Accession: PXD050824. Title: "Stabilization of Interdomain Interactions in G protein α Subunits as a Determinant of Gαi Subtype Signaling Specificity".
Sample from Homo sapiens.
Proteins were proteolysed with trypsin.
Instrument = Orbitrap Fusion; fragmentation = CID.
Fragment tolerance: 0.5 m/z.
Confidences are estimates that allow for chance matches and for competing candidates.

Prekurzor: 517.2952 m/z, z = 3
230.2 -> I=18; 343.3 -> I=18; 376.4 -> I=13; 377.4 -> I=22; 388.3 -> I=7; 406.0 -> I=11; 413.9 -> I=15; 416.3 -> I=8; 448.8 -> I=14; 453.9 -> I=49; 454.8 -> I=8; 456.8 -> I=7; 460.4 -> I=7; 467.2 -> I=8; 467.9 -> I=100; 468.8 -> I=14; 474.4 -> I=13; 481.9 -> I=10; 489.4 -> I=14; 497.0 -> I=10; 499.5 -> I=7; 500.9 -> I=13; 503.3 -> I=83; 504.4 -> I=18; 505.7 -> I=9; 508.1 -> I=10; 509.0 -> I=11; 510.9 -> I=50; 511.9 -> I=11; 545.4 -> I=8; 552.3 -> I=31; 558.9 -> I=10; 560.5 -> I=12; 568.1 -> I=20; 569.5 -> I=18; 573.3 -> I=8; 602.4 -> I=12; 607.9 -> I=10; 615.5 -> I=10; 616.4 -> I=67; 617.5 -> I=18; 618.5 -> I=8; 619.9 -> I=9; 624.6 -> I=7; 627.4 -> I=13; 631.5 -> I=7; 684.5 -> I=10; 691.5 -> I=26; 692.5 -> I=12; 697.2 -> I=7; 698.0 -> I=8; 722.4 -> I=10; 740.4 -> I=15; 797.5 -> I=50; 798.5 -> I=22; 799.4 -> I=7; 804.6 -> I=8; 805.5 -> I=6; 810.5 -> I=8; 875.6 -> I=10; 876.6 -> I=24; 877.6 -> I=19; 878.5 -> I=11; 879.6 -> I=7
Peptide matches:
- (tmt)-FYSLGHLSIQR | 0.99
Mods: a TMT 6/10/11-plex tag on the N-terminus; Precursor mass error: +1.4 ppm; Intensity explained: 44%; Backbone bonds with an ion: 7 of 10; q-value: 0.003; From protein: Vang-like protein 1 (VANGL1, Q8TAA9); Protein positions: 264-274; Residues the ladder does not order: F1-S3, Q10-R11
Fragment matches: 416.3 = y3+, 503.3 = y4+, 616.4 = y5+, 810.5 = y7+, 406.0 = y7++, 627.4 = b3+, 740.4 = b4+, 797.5 = b5+, 467.9 = b6++, 568.1 = b8++, 624.6 = b9++, 722.4 = b4-H2O+, 558.9 = b8-H2O++, 615.5 = b9-H2O++, 377.4 = y6++ or b1+, 504.4 = y4+ iso1, 617.5 = y5+ iso1, 798.5 = b5+ iso1